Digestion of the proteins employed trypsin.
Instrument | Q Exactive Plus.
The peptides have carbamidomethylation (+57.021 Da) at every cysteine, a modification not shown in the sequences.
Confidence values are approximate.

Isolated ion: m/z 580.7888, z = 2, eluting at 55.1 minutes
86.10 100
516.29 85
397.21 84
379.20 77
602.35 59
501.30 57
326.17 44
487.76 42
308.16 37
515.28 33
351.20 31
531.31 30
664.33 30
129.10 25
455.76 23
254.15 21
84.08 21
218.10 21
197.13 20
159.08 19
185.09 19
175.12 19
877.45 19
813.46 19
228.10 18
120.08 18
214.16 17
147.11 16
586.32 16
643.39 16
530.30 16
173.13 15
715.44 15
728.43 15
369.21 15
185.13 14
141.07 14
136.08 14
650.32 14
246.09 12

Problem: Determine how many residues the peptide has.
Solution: Residue count: 10.

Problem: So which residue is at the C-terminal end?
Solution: That is arginine (R).

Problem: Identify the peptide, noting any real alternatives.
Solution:
1. ADPSM[+15.9949]LQNLR | near certain, 99%

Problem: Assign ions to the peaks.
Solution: imm. L/I at 86.10, y8 2+ at 487.76, y8-CH4SO 2+ at 455.76, a2 at 159.08, y1 at 175.12, y7 at 877.45, y7-CH4SO at 813.46, y5 at 643.39, y4 at 530.30

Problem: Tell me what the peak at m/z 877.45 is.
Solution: The ion at m/z 877.45 is y7, corresponding to the last 7 residues (SMLQNLR), charge 1+.

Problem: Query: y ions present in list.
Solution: y1, y4, y5, y7 and y8.

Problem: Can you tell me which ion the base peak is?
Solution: The identity of the m/z 86.10 peak is imm. L/I: the immonium ion of leucine or isoleucine.